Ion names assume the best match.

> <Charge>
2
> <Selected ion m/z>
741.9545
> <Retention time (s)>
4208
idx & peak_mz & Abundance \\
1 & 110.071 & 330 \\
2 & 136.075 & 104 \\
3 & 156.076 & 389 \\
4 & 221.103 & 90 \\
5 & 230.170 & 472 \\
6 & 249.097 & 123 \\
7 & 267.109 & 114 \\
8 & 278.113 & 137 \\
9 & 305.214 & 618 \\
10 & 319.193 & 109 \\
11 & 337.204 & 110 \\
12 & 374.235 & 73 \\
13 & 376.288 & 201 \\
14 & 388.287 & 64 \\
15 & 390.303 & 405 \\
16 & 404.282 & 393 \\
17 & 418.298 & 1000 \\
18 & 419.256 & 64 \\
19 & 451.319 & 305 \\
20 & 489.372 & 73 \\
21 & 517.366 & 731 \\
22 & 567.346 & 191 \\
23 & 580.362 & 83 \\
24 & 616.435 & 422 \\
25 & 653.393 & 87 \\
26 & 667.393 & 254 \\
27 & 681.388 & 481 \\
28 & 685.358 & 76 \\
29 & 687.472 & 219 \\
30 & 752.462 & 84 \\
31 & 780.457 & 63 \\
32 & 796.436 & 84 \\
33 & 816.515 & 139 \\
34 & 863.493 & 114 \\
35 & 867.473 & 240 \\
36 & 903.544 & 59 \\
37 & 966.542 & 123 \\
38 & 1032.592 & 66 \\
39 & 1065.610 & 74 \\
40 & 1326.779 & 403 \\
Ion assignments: 305.214 = tag ion, 390.303 = a1+, 418.298 = b1+, 451.319 = y1+, 489.372 = a2+, 517.366 = b2+, 580.362 = y2+, 616.435 = b3+, 667.393 = y3+, 687.472 = b4+, 796.436 = y4+, 816.515 = b5+, 867.473 = y5+, 903.544 = b6+, 966.542 = y6+, 1032.592 = b7+, 1065.610 = y7+
Putative peptide: (+304.21)-LVVAESEK(+304.21)
Assignment confidence: 99%
Calculated mass: 1481.8950 Da
Protein match: Nuclear mitotic apparatus protein 1 (Numa1, E9Q7G0)
Location: 1250-1257
Observed mass: 1481.894 Da
Residues whose order the peaks leave open: none

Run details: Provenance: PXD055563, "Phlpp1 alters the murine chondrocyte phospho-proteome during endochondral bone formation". Sample source (organism): Mus musculus. Sample conditions: material: chondrocytes; extract: total protein (unenriched); fraction: 07. The proteins had been digested by trypsin. The peptides were measured on Orbitrap Fusion Lumos.